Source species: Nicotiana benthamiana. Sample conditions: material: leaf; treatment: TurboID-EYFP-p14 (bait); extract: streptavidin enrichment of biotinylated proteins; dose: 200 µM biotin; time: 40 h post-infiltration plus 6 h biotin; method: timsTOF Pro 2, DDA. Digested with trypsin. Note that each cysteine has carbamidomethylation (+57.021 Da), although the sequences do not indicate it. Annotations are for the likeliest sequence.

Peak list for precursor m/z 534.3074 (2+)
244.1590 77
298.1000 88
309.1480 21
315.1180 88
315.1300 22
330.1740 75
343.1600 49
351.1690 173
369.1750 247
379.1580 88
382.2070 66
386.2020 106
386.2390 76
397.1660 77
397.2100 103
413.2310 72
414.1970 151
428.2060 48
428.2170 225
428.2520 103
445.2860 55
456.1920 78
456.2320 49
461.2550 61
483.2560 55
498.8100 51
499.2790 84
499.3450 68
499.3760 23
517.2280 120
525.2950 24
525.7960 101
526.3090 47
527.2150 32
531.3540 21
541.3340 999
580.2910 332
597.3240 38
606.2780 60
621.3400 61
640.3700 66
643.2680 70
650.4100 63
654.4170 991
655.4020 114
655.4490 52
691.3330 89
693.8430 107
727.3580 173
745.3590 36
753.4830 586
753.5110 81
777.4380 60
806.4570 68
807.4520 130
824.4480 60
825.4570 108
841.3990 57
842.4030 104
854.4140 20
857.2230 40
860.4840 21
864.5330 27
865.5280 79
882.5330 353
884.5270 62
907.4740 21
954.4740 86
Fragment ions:
* 298.10 = b(3)-NH3
* 315.13 = b(3)
* 343.16 = internal NEV
* 386.20 = a(4)
* 397.17 = b(4)-NH3
* 414.20 = b(4)
* 525.80 = precursor-NH3(2+)
* 541.33 = y(5)
* 654.42 = y(6)
* 753.48 = y(7)
* 824.45 = b(8)
* 882.53 = y(8)
Best match: ANEVLPSIPK, high
Mods: none | Elemental formula: C48H82N12O15 | Calculated monoisotopic mass: 1066.6023 Da | Mass error: -1.9 ppm | Bond coverage: 5 of 9 | Stretches of unproven order: A1-N2, P6-I8, P9-K10